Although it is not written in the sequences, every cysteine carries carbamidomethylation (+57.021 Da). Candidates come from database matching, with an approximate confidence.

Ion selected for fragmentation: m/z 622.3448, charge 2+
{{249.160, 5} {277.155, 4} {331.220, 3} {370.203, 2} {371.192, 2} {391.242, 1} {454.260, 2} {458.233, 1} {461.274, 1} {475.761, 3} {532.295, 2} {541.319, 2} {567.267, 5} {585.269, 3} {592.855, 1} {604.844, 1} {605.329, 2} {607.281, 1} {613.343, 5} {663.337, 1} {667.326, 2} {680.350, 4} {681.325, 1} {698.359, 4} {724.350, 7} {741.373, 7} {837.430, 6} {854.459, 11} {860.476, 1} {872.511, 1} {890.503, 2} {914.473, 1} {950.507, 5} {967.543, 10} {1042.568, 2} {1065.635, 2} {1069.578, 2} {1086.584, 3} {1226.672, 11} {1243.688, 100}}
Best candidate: YIIIGHSERR (0.99)
Mods: none
Molecular formula: C55H90N18O15
Precursor error: -6.6 ppm
Bonds covered: 5 of 9
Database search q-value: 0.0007
Protein: Triosephosphate isomerase (tpiA, P0A860)
Residues: 90-99
Neutral mass: 1242.675 Da
Specificity: one end was not made by the enzyme
Fragment ions:
{{249.160, 5}[a(2)] {277.155, 4}[b(2)] {331.220, 3}[y(2)] {370.203, 2}[?] {371.192, 2}[y(6)²⁺] {391.242, 1}[?] {454.260, 2}[?] {458.233, 1}[?] {461.274, 1}[?] {475.761, 3}[y(8)-NH3²⁺] {532.295, 2}[?] {541.319, 2}[?] {567.267, 5}[?] {585.269, 3}[?] {592.855, 1}[?] {604.844, 1}[?] {605.329, 2}[?] {607.281, 1}[?] {613.343, 5}[prec-H2O²⁺] {663.337, 1}[?] {667.326, 2}[y(5)-NH3] {680.350, 4}[?] {681.325, 1}[?] {698.359, 4}[?] {724.350, 7}[y(6)-NH3] {741.373, 7}[y(6)] {837.430, 6}[y(7)-NH3] {854.459, 11}[y(7)] {860.476, 1}[?] {872.511, 1}[?] {890.503, 2}[?] {914.473, 1}[?] {950.507, 5}[?] {967.543, 10}[y(8)] {1042.568, 2}[?] {1065.635, 2}[?] {1069.578, 2}[b(9)] {1086.584, 3}[?] {1226.672, 11}[?] {1243.688, 100}[prec]}

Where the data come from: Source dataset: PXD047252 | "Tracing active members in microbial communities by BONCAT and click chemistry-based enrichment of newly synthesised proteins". Organisms in this study: Saccharomyces cerevisiae and Escherichia coli str. K-12 substr. W3110. Sample details: extract: newly synthesised protein eluate (amino acid-blocked streptavidin beads). Proteins were cut into peptides with trypsin. For these measurements the instrument was Bruker Daltonics timsTOF series.